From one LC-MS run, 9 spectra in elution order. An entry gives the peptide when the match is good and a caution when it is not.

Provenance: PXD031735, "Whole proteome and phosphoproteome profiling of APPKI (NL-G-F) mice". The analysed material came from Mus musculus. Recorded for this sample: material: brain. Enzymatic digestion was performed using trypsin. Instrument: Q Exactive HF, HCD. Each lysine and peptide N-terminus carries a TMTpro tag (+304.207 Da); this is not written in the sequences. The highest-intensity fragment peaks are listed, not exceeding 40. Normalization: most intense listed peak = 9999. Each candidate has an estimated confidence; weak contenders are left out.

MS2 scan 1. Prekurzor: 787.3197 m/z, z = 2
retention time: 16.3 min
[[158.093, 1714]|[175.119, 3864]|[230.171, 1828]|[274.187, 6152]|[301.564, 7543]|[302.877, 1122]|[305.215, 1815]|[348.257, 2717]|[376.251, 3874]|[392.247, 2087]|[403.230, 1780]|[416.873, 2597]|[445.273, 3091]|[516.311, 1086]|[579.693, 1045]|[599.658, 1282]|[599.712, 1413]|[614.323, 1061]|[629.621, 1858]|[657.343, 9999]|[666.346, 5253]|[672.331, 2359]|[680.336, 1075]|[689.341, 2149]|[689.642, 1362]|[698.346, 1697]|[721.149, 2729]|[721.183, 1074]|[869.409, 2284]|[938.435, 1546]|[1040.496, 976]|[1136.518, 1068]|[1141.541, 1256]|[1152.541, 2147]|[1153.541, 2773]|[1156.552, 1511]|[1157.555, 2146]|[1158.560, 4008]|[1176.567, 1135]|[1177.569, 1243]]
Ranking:
* AS[Phospho]AGS[Phospho]GM[Oxidation]EEVR: 0.99
Matched intensity: 29%
From protein: Transmembrane protein 47 (Tmem47, Q9JJG6)
Peak identities:
158.093  y1-NH3
175.119  y1
274.187  y2
305.215  cleaved tag
348.257  a1
376.251  b1
403.230  y3
445.273  b2-H3PO4
516.311  b3-H3PO4
672.331  y6-CH4SO

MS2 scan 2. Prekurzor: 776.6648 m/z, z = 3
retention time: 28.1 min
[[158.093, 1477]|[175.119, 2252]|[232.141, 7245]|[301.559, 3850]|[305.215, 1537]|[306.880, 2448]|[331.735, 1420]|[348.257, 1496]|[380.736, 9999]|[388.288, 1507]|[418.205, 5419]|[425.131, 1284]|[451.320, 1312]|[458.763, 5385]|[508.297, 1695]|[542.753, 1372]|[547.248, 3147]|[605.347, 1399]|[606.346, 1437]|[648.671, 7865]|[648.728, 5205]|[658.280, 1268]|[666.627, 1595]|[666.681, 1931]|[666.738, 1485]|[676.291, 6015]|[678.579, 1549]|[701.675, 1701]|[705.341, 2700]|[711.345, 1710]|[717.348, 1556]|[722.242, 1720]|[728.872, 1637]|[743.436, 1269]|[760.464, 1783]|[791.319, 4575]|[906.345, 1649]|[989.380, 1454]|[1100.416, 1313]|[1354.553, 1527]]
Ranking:
* RIADSS[Phospho]VQT[Phospho]DDEEGEGR: 0.75
* RIADS[Phospho]SVQT[Phospho]DDEEGEGR: 0.25
Same sequence; the site is what is uncertain.
From protein: Protein bassoon (Bsn, O88737)
Peak identities for the first candidate:
158.093  y1-NH3
175.119  y1
232.141  y2
305.215  cleaved tag
380.736  b4++
418.205  y4
458.763  b6-H3PO4++
508.297  b7-H3PO4++
547.248  y5
658.280  y6-H2O
676.291  y6
743.436  b4-NH3
760.464  b4
791.319  y7
906.345  y8
989.380  y9-H3PO4

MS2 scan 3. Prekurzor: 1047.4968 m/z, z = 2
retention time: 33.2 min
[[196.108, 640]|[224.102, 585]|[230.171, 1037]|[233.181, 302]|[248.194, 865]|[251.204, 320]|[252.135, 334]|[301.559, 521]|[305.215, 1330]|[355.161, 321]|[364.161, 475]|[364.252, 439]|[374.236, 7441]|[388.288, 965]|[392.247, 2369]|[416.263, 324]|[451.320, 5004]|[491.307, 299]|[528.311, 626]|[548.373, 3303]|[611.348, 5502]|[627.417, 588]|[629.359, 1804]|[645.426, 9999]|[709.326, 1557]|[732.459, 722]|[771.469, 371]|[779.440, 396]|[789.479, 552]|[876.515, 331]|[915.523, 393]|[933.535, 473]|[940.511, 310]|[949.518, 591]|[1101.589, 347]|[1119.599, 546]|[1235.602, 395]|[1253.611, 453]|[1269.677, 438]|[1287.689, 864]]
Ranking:
* S[Phospho]PGT[Phospho]PAGEGSGSPPK: 0.99
Matched intensity: 51%
From protein: Alpha-adducin (Add1, Q9QYC0)
Peak identities:
305.215  cleaved tag
355.161  PAGE internal
451.320  y1
528.311  b3-H3PO4
548.373  y2
627.417  y3-H2O
645.426  y3
709.326  b4-H3PO4
732.459  y4
771.469  y5-H2O
789.479  y5
876.515  y6
915.523  y7-H2O
933.535  y7
1101.589  y9-H2O
1119.599  y9
1269.677  y11-H2O
1287.689  y11

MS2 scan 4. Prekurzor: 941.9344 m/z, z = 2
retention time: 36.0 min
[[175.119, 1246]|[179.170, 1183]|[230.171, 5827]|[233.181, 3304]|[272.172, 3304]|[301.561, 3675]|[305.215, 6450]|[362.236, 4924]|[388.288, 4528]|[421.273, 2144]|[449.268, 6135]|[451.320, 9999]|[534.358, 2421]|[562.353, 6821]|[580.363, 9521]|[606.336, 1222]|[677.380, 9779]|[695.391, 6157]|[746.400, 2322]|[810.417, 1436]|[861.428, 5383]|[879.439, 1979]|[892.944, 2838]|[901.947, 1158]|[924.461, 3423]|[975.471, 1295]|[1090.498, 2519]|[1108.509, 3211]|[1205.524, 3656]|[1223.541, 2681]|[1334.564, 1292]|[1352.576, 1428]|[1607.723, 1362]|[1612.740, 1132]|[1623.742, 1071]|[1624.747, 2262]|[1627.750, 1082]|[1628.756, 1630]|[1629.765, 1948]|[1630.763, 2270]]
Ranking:
* GSLDS[Phospho]DNDDEK: 0.99
Matched intensity: 69%
From protein: Anion exchange protein (Slc4a4, E9Q8N8)
Peak identities:
305.215  cleaved tag
362.236  b1
421.273  a2
449.268  b2
451.320  y1
534.358  a3
562.353  b3
580.363  y2
677.380  b4
695.391  y3
746.400  b5-H3PO4
810.417  y4
861.428  b6-H3PO4
892.944  prec-H3PO4++
924.461  y5
975.471  b7-H3PO4
1090.498  b8-H3PO4
1108.509  y7-H3PO4
1205.524  b9-H3PO4
1223.541  y8-H3PO4
1334.564  b10-H3PO4

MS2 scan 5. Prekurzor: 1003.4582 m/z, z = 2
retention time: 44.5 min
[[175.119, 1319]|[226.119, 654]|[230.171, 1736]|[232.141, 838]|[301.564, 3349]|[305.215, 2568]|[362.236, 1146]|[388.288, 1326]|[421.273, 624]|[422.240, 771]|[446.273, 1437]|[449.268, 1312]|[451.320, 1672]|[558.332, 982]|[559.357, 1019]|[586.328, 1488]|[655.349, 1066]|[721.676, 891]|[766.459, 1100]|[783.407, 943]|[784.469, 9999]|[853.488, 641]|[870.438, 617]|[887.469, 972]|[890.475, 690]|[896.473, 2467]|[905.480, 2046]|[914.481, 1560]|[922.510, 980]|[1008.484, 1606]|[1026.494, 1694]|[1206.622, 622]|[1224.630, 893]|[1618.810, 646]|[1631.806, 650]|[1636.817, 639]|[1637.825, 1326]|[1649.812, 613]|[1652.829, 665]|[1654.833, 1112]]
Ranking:
* GSHS[Phospho]QSSS[Phospho]PGALTLGR: 0.45
* GSHSQSS[Phospho]S[Phospho]PGALTLGR: 0.25
* GSHSQS[Phospho]SS[Phospho]PGALTLGR: 0.25
Same sequence; the site is what is uncertain.
From protein: Synapsin-1 (Syn1, O88935)
Peak identities for the first candidate:
175.119  y1
226.119  PGA internal
232.141  y2
305.215  cleaved tag
362.236  b1
421.273  a2
446.273  y4
449.268  b2
558.332  a3
559.357  y5
586.328  b3
655.349  b4-H3PO4
766.459  y8-H2O
783.407  b5-H3PO4
784.469  y8
853.488  y9-H3PO4
870.438  b6-H3PO4

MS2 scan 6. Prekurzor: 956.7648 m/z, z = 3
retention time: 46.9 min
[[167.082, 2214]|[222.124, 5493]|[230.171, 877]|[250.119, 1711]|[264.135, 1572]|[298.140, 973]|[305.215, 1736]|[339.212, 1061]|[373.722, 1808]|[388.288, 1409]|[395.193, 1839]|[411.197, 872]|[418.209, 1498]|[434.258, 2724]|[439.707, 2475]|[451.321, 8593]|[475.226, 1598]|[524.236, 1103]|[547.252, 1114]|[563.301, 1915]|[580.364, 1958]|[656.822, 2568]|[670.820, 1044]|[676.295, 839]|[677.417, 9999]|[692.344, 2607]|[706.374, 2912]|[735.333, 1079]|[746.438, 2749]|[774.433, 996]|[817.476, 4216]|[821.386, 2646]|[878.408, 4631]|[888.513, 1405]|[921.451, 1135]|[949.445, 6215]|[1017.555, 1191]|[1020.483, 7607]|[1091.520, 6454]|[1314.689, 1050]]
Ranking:
* EEEEGAAATS[Phospho]PPAEEAAS[Phospho]PEK: 0.95
Matched intensity: 74%
From protein: Neurofilament heavy polypeptide (Nefh, P19246)
Peak identities:
298.140  PAE internal
305.215  cleaved tag
339.212  y3++
373.722  y4-H3PO4++
395.193  PPAE internal
434.258  b1
451.321  y1
524.236  PPAEE internal
563.301  b2
580.364  y2
677.417  y3
692.344  b3
706.374  y11-H3PO4++
746.438  y4-H3PO4
817.476  y5-H3PO4
821.386  b4
878.408  b5
888.513  y6-H3PO4
921.451  a6
949.445  b6
1017.555  y7-H3PO4
1020.483  b7
1091.520  b8
1314.689  y10-H3PO4

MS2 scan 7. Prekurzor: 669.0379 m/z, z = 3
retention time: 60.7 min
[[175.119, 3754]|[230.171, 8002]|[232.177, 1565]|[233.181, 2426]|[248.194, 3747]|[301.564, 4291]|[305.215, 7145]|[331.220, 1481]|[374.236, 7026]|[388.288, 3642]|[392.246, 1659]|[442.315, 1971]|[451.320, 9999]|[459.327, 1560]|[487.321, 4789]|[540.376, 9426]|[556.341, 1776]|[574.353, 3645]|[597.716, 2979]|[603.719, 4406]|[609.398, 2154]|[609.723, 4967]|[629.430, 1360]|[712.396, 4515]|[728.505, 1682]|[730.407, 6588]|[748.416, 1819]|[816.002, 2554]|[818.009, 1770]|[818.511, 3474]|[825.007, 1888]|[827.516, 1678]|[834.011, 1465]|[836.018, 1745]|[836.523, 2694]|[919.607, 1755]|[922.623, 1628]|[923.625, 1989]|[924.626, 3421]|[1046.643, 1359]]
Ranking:
* SLS[Phospho]SS[Phospho]PVKK: 0.65
* SLS[Phospho]S[Phospho]SPVKK: 0.15
* SLSS[Phospho]S[Phospho]PVKK: 0.10
* S[Phospho]LSSS[Phospho]PVKK: 0.05
Same sequence; the site is what is uncertain.
From protein: Cdc42 effector protein 4 (Cdc42ep4, Q9JM96)
Peak identities for the first candidate:
305.215  cleaved tag
392.246  b1
442.315  y2++
451.320  y1
487.321  b2-H2O
540.376  y4++
574.353  b3-H3PO4
629.430  PVK internal

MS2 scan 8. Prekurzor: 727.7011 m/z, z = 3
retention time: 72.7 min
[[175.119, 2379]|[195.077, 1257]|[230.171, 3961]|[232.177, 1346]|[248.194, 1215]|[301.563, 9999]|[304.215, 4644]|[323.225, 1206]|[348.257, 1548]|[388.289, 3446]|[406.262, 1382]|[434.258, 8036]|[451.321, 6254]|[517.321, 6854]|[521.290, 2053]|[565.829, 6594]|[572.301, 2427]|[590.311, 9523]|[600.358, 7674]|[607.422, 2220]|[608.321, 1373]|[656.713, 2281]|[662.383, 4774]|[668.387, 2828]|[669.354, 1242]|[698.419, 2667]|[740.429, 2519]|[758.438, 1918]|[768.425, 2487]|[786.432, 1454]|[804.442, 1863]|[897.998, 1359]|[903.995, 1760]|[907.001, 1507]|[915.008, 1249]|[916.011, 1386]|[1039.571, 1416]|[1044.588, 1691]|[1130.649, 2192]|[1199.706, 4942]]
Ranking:
* ESS[Phospho]PVPS[Phospho]PTLDRK: 0.98
Matched intensity: 45%
From protein: Spectrin beta chain, non-erythrocytic 1 (Sptbn1, Q62261)
Peak identities:
304.215  y2++
406.262  a1
434.258  b1
451.321  y1
517.321  y6++
521.290  b2
590.311  b3-H3PO4
600.358  y8-H3PO4++
607.422  y2
698.419  y10-H3PO4++
786.432  b5-H3PO4
1199.706  y8-H3PO4

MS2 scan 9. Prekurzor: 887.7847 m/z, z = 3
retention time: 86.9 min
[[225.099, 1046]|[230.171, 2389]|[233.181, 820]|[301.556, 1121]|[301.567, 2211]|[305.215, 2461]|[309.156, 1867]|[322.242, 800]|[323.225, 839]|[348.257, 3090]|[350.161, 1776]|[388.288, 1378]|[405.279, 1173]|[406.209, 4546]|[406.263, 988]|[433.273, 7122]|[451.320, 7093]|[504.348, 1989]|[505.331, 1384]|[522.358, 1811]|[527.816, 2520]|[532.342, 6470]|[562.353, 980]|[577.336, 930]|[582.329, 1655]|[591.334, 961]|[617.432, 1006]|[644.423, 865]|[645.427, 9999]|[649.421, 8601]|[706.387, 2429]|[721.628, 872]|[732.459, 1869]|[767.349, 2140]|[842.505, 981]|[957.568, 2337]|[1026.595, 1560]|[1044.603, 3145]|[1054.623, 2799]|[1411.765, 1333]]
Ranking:
* QVLPSGASHFT[Phospho]PPQT[Phospho]PTK: 0.90
* QVLPS[Phospho]GASHFTPPQT[Phospho]PTK: 0.05
Same sequence; the site is what is uncertain.
Matched intensity: 68%
From protein: Caskin-1 (Caskin1, Q6P9K8)
Peak identities for the first candidate:
225.099  SH internal
305.215  cleaved tag
405.279  a1
433.273  b1
451.320  y1
504.348  a2
527.816  y7-H3PO4++
532.342  b2
582.329  b9-H2O++
591.334  b9++
617.432  a3
645.427  b3
649.421  y3
706.387  b11-H3PO4++
732.459  y4-H3PO4
957.568  b7
1026.595  b8-H2O
1044.603  b8
1054.623  y7-H3PO4
1411.765  b11-H3PO4